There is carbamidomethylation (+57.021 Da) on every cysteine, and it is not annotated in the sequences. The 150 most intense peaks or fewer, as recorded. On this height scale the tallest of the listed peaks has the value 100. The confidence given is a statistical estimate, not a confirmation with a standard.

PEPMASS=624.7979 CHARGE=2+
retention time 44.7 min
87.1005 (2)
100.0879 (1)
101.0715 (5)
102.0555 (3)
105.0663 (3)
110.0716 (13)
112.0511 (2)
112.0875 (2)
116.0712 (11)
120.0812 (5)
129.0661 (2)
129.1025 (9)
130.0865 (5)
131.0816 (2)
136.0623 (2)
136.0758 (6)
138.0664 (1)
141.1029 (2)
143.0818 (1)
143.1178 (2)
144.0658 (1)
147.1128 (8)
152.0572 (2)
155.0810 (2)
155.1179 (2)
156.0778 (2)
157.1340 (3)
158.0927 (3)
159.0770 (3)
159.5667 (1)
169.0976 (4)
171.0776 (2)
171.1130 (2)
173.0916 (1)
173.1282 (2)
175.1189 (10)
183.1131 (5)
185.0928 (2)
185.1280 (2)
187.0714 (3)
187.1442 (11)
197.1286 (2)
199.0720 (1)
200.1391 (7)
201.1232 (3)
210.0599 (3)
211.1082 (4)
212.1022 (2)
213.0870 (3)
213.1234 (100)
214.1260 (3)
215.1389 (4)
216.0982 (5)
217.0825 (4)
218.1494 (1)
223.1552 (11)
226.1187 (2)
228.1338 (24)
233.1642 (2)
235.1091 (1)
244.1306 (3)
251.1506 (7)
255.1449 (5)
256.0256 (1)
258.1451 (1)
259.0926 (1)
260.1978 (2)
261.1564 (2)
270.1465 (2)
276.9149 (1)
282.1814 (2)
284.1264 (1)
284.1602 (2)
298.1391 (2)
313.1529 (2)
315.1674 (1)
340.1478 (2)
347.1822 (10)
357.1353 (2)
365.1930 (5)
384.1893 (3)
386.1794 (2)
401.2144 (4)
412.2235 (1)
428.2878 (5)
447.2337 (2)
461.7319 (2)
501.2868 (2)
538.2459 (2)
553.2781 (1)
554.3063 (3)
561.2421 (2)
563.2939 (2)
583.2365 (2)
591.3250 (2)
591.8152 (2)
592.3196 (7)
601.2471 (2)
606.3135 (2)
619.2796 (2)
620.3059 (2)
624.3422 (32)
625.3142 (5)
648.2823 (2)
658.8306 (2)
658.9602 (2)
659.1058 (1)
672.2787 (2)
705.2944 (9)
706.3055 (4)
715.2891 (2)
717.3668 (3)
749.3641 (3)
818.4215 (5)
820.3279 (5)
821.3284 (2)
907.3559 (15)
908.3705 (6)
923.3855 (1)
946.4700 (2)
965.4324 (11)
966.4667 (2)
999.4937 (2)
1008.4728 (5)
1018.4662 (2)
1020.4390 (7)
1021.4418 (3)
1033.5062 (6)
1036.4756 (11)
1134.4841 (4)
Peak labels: 116.0712 y1+ | 213.1234 y2+ | 284.1602 y3+ | 251.1506 b2+ | 365.1930 b3+ | 563.2939 b5+ | 749.3641 b7+ | 965.4324 b9+ | 1036.4756 b10+ | 347.1822 b3-H2O+ | 1018.4662 b10-H2O+ | 223.1552 a2+ | 1008.4728 a10+ | 284.1264 internal DAP | 313.1529 internal NPT | 601.2471 internal PTGETD | 102.0555 imm E | 110.0716 imm H | 214.1260 y2+ 13C
Putative peptide: HINPTGETDAPP (confident)
Formula: C53H81N15O20 | Theoretical neutral mass: 1247.5782 Da | Precursor error: +2.4 ppm | Intensity explained: 35% | Observed mass: 1247.581 Da | Cleavage: one end was not made by the enzyme | Order not shown by the fragments: H1-I2, P4-T5, G6-E7, T8-D9

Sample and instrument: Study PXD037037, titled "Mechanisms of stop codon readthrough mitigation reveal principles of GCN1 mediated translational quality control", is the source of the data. Species in the dataset: Caenorhabditis elegans and Homo sapiens. Proteins were subjected to digestion with trypsin. Instrument and fragmentation method: Q Exactive HF, HCD.